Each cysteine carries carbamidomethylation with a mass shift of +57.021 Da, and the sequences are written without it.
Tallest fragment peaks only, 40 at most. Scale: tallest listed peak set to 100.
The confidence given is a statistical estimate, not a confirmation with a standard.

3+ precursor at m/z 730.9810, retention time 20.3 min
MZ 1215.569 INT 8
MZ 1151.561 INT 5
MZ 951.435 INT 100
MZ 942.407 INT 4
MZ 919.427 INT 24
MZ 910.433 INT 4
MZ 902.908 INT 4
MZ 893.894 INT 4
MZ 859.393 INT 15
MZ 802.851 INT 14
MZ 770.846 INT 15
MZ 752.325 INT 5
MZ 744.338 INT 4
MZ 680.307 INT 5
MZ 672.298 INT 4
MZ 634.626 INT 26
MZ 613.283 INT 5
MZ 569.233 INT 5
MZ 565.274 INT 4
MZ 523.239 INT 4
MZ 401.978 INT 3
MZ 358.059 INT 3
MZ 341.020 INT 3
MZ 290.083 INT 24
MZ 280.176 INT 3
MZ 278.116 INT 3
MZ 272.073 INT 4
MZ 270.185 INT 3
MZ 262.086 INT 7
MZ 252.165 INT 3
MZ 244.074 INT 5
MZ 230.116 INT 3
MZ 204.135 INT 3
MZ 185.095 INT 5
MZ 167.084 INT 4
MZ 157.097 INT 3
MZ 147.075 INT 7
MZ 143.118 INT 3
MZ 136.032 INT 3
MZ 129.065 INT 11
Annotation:
| m/z | ion |
|---|---|
| 129.07 | internal GA |
| 262.09 | a2 |
| 272.07 | b2-18 |
| 290.08 | b2 |
| 565.27 | y4 |
| 634.63 | y17(3+) |
| 680.31 | y5 |
| 752.33 | y13(2+) |
| 770.85 | y14-64(2+) |
| 802.85 | y14(2+) |
| 859.39 | y15(2+) |
| 902.91 | y16(2+) |
| 951.44 | y17(2+) |
| 1151.56 | y10-64 |
Peptide candidates:
1. ECPSITCGAGIFM[Oxidation]ADM[Oxidation]KDR [99%]
Modifications: oxidation on M13 and oxidation on M16
Calculated monoisotopic mass: 2189.9214 Da
Error: -0.1 ppm
Intensity explained: 66%
Observed mass: 2189.921 Da
Order taken from the database: E1-C2, C7-A14, M16-R19

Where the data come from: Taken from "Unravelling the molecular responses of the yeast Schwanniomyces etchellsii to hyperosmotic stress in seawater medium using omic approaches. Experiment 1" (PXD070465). The sample: organism: Schwanniomyces etchellsii; strain: CECT 11406; material: yeast cells. enzyme=trypsin. Spectra were acquired on TripleTOF 6600+.